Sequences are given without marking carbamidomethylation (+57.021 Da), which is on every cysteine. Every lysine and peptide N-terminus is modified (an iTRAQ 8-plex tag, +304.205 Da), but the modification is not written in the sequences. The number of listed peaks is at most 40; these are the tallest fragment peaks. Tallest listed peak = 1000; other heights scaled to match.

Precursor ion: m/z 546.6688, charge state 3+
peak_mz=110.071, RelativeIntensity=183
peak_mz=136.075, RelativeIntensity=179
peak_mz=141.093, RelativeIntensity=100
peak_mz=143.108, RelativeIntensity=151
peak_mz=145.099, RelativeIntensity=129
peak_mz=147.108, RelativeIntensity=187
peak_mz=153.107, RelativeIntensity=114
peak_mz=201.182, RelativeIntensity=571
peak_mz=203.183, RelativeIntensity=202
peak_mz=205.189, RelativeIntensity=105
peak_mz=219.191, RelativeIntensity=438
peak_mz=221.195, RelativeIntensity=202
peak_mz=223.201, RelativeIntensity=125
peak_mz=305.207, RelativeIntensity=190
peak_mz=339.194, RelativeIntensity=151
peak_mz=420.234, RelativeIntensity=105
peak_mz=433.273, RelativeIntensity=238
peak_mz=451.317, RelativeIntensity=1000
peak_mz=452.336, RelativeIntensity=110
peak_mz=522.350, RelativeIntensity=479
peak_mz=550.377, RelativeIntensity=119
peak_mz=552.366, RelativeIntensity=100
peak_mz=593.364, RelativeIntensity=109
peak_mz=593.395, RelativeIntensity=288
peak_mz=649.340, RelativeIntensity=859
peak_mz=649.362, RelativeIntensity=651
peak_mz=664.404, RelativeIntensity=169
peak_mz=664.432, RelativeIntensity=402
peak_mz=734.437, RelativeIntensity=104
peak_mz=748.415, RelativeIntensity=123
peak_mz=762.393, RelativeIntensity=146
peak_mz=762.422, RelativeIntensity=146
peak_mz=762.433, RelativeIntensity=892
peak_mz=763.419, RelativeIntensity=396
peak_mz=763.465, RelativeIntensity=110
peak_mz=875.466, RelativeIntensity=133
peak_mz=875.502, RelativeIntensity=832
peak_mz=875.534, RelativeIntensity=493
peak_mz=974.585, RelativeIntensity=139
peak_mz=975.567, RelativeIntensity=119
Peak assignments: 433.273 -> b1 | 451.317 -> y1 | 522.350 -> y2 | 593.395 -> y3 | 649.340 -> b3 | 664.432 -> y4 | 734.437 -> a4 | 762.433 -> b4 | 974.585 -> b6
Top candidate: QTDLLVAAAK
Estimated confidence: very strong
Lower-ranked matches: none found
Modifications: only the fixed ones; Molecular formula: C59[13C]14H128N18[15N]2O21; Calculated mass: 1636.9973 Da; Error: -7.8 ppm; Bonds covered: 7 of 9; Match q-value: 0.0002; Protein's organism: Arachis hypogaea; Observed mass: 1636.985 Da; Stretches of unproven order: T2-D3, L5-V6

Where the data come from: The biological source of the sample is Arachis hypogaea. Conditions of this sample: run type: fraction series; material: shell; extract: high-pH reversed-phase peptide fraction; itraq channels: mixed treatment conditions. Proteins were subjected to digestion with trypsin. Instrument for these spectra: TripleTOF 5600.